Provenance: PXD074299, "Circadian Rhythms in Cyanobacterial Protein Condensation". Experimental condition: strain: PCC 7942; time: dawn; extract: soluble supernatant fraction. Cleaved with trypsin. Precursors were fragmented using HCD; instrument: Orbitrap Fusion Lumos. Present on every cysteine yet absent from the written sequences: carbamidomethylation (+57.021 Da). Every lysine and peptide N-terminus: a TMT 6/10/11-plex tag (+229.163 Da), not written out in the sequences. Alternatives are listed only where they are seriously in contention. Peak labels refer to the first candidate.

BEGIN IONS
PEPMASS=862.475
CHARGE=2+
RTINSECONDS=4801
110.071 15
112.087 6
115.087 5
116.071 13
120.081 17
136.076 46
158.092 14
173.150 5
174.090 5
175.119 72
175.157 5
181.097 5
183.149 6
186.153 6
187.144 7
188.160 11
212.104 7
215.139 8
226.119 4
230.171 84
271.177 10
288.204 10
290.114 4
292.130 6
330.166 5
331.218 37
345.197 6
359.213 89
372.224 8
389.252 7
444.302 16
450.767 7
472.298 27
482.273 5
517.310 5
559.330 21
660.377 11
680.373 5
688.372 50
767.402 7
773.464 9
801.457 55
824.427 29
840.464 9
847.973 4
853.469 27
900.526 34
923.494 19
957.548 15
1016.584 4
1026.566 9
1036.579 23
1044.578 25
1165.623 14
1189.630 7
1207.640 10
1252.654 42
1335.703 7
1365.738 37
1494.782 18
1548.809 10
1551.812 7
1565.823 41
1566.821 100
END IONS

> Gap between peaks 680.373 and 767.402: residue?
Observed difference: 87.029. Matching residue: serine (S). Residue mass: 87.032.

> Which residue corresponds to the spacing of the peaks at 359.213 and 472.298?
Spacing 113.085 -> leucine or isoleucine (L/I), residue mass 113.084.

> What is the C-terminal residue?
That is arginine (R).

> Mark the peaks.
175.119 y1; 288.204 y2; 389.252 y3; 517.310 y4; 680.373 y5; 767.402 y6; 824.427 y7; 923.494 y8; 1036.579 y9; 1165.623 y10; 1252.654 y11; 1365.738 y12; 359.213 b1; 472.298 b2; 559.330 b3; 688.372 b4; 801.457 b5; 900.526 b6; 957.548 b7; 1044.578 b8; 1207.640 b9; 1335.703 b10; 158.092 y1-NH3; 271.177 y2-NH3; 372.224 y3-NH3; 1026.566 b8-H2O; 1189.630 b9-H2O; 331.218 a1; 444.302 a2; 660.377 a4; 773.464 a5; 1016.584 a8; 853.469 precursor-H2O++; 187.144 TL-CO internal; 215.139 TL internal; 292.130 YQ internal; 330.166 LSE internal; 112.087 imm(R-NH3); 136.076 imm(Y); 230.171 tag ion

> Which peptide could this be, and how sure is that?
1. ELSELVGSYQTLR - 0.99

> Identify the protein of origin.
magnesium chelatase (Synpcc7942_2137, Q31LA2), residues 705 to 717 (not unique: other genes encoding it, 1).

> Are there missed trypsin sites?
Missed cleavages: none.